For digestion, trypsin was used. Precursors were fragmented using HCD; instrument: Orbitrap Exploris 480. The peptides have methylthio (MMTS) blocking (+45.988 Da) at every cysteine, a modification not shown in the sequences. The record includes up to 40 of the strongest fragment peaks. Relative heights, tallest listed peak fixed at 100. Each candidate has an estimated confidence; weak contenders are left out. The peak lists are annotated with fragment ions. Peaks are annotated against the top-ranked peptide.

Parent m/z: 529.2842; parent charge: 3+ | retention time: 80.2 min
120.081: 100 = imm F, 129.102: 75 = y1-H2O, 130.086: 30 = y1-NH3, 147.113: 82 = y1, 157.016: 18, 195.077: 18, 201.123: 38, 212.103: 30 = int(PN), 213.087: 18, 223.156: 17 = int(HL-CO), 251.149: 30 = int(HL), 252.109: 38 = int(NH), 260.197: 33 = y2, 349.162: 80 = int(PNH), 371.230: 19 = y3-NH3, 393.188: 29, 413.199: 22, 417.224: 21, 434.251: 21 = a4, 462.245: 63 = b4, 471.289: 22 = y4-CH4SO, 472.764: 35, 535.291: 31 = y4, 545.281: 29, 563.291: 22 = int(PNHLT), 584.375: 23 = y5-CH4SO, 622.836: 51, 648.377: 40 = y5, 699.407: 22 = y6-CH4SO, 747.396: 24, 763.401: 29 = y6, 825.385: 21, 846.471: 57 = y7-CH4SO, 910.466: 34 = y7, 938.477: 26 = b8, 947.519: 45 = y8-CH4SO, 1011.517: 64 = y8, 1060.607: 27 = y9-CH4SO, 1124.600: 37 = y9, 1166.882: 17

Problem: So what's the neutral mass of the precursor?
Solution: 1584.831 Da = 3 × (m/z − 1.00728).

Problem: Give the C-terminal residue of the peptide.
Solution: Lysine, i.e. K.

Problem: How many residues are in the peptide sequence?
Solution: Number of residues: 13.

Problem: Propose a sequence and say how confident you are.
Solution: IPNHLTFDLM(+15.99)QIK (99%)

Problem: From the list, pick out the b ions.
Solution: b4 and b8.